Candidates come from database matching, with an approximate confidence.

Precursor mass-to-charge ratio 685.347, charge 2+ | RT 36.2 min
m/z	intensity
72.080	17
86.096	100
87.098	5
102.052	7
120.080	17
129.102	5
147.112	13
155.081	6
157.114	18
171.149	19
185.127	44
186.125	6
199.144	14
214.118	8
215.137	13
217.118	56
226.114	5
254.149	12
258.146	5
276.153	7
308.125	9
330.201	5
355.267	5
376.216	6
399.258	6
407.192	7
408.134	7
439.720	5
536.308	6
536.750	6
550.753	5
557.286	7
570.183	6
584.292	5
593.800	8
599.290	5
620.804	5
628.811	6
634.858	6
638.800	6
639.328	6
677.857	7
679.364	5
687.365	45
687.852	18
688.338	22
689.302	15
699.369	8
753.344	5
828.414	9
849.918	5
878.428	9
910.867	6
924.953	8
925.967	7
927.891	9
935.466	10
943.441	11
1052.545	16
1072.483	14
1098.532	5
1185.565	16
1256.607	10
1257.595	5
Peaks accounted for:
imm(L/I)	86.10
b2	185.13
imm(F)	120.08
y9	1185.57
y8	1072.48
y1	147.11
y7	943.44
y10	1256.61
y6	828.41
y5	699.37
y2	276.15
y4	536.31
y10^2	628.81
y8^2	536.75
y1-H2O	129.10
y2-H2O	258.15
imm(L/I) M+1	87.10
y9-H2O^2	584.29
Call: IALEDEYFIEK [0.99]
Modified residues: none | Elemental formula: C64H96N12O21 | Monoisotopic mass: 1368.6813 Da | Backbone bonds with an ion: 9 of 10 | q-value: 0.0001 | Precursor neutral mass: 1368.679 Da | Order taken from the database: F8-I9

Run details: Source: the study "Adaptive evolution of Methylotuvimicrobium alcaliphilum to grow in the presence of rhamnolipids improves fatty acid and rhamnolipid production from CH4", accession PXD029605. The sample was prepared from Methylotuvimicrobium alcaliphilum 20Z. Sample conditions: material: cells; medium: Pi medium with methane. Protein digestion was performed with trypsin. The instrument in this experiment was 6550 iFunnel Q-TOF LC/MS.